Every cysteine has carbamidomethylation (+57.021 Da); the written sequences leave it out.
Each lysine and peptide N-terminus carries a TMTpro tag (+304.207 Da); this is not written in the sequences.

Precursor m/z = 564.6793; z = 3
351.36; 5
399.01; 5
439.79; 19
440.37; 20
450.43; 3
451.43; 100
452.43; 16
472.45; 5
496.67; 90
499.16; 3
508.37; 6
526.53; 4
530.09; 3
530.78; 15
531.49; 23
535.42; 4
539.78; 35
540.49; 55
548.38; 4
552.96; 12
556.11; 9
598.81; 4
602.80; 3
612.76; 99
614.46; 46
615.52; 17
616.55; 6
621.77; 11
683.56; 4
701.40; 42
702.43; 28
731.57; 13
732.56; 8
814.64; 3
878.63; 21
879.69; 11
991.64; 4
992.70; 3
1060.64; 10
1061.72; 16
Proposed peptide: LVVDFLSYK
Est. probability: 99%
PTMs: only the fixed ones | Chemical formula: C69[13C]14H132N12[15N]4O20 | Mass error: +0.3 ppm | Share of listed intensity explained: 73% | Bonds covered: 6 of 8 | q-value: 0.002 | Protein: Bcl-2-like protein 1 (Bcl2l1, Q64373) | Position in protein: 8-16 | Organism: Mus musculus | Measured neutral mass: 1691.016 Da | Termini: one end was not made by the enzyme
What each peak is:
351.36; 5 y3++
399.01; 5 y4-H2O++
439.79; 19 b5++
440.37; 20 ?
450.43; 3 ?
451.43; 100 y1
452.43; 16 y1 13C
472.45; 5 y5-H2O++
496.67; 90 b6++
499.16; 3 ?
508.37; 6 ?
526.53; 4 ?
530.09; 3 ?
530.78; 15 ?
531.49; 23 ?
535.42; 4 ?
539.78; 35 b7++
540.49; 55 ?
548.38; 4 ?
552.96; 12 ?
556.11; 9 ?
598.81; 4 ?
602.80; 3 ?
612.76; 99 b8-H2O++
614.46; 46 y2
615.52; 17 y2 13C
616.55; 6 b3
621.77; 11 b8++
683.56; 4 y3-H2O
701.40; 42 y3
702.43; 28 ?
731.57; 13 b4
732.56; 8 b4 13C
814.64; 3 y4
878.63; 21 b5
879.69; 11 b5 13C
991.64; 4 b6
992.70; 3 ?
1060.64; 10 b7-H2O
1061.72; 16 ?

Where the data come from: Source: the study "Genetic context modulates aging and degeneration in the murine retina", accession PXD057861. The sample material stems from Mus musculus. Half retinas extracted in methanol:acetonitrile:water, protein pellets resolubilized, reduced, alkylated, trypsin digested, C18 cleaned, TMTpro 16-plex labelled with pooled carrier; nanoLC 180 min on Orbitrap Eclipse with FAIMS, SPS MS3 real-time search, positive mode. The sample: material: retina; mixed conditions: nine mouse strains at 4, 12 and 18 months, both sexes, plus pooled carrier channel. Digestion enzyme: trypsin. Fragmentation: CID; instrument: Orbitrap Eclipse. Expect fragment mass errors of up to 0.5 m/z.